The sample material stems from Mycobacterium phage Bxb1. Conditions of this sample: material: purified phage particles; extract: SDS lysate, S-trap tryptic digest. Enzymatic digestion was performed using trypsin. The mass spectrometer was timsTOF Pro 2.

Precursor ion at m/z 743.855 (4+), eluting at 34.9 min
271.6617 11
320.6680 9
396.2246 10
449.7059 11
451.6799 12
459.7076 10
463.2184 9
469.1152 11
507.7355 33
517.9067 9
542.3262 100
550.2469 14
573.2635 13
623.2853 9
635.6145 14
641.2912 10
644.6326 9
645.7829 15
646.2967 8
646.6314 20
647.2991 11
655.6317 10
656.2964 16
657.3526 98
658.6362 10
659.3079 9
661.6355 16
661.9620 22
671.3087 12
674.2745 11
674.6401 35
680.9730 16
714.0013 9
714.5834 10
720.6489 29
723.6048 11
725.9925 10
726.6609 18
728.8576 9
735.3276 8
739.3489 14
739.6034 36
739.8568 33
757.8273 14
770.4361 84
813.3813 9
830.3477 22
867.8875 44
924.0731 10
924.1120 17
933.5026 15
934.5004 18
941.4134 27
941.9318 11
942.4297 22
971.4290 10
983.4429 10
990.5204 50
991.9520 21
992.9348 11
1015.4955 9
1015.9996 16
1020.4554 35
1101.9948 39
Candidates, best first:
  GFSADHSQIAQTKDTM[Oxidation]FTGYLDPVQAK (confidence 90%)
Modified residues: oxidation on M16
Theoretical neutral mass: 2971.4022 Da
Explained intensity: 58%
Backbone bonds with an ion: 10 of 26
Protein match: Major capsid protein (14, Q9B0A7)
Position in protein: 2-28
Organism: Mycobacterium phage
Annotated peaks:
y6-NH3²⁺: 320.6680
internal PVQA: 396.2246
b9-H2O²⁺: 463.2184
b10²⁺: 507.7355
y5: 542.3262
y6: 657.3526
b18³⁺: 661.6355
b14-NH3²⁺: 735.3276
p-H2O⁴⁺: 739.3489
p-NH3⁴⁺: 739.6034
p-NH3⁴⁺ iso1: 739.8568
y7: 770.4361
b8: 830.3477
b16²⁺: 867.8875
y8: 933.5026
b17²⁺: 941.4134
b18-NH3²⁺: 983.4429
y9: 990.5204
b18²⁺: 991.9520
y18²⁺: 1015.4955
y18²⁺ iso1: 1015.9996
b19²⁺: 1020.4554
b20²⁺: 1101.9948